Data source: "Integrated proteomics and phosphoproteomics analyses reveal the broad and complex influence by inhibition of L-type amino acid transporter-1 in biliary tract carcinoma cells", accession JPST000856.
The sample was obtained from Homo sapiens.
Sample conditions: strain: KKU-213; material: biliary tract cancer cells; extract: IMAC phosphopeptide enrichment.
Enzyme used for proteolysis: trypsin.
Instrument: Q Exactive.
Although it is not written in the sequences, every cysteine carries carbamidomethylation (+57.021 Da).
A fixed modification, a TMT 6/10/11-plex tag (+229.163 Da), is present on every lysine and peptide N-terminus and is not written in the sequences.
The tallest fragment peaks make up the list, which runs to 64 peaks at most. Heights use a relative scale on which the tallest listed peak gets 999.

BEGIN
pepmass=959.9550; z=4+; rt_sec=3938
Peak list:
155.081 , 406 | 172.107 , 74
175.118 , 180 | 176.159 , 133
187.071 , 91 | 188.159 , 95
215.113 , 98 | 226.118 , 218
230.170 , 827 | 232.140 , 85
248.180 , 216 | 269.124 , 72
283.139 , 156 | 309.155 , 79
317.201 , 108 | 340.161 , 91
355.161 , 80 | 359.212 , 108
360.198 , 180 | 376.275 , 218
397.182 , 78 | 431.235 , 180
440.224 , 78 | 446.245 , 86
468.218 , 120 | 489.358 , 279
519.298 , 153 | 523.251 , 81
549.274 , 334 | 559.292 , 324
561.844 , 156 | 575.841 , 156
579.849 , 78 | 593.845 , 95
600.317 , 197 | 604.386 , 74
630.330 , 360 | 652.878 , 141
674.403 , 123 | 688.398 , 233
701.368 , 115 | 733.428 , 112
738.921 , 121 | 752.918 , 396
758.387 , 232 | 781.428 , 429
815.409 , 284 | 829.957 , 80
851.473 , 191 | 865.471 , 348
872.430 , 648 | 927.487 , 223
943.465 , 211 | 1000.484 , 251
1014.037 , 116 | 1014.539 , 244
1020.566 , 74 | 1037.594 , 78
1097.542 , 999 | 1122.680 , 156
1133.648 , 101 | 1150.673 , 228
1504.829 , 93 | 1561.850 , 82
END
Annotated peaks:
mz,ion
175.12,y1+
232.14,y2+
360.20,y4+
431.24,y5+
559.29,y7+
630.33,y8+
701.37,y9+
758.39,y10+
815.41,y11+
872.43,y12+
943.47,y13+
1000.48,y14+
1097.54,y15+
549.27,y15++
359.21,b1+
446.25,b2+
1037.59,b7+
519.30,b7++
1150.67,b8+
575.84,b8++
652.88,b10++
688.40,b11++
1504.83,b12+
752.92,b12++
1561.85,b13+
781.43,b13++
829.96,b14++
865.47,b15++
215.11,y2-NH3+
1020.57,b7-NH3+
1133.65,b8-NH3+
1014.04,b18-H3PO4++
1122.68,a8+
155.08,PG internal
187.07,EG internal
226.12,PGA internal
283.14,PGAG internal
340.16,PGAGG internal
355.16,PGAE internal
397.18,PGAGGG internal
230.17,intact tag
1014.54,b18-H3PO4++ M+1
Candidates:
  ESPRPLQLPGAEGPAIS(+79.97)DGEEGGGEPGAGGGAAGAAGAGR (near certain, 99%)
Modified residues: phosphorylation on S17; Elemental formula: C153[13C]4H252N48[15N]O61P; Calculated mass: 3835.7965 Da; Precursor error: -1.5 ppm; Matched intensity: 77%; Backbone bonds with an ion: 23 of 39; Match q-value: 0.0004; Source protein: La-related protein 1 (LARP1, Q6PKG0); Protein's organism: Homo sapiens; Residues whose order the peaks leave open: P3-Q7, P9-G10, I16-E25, G34-A35, G37-A38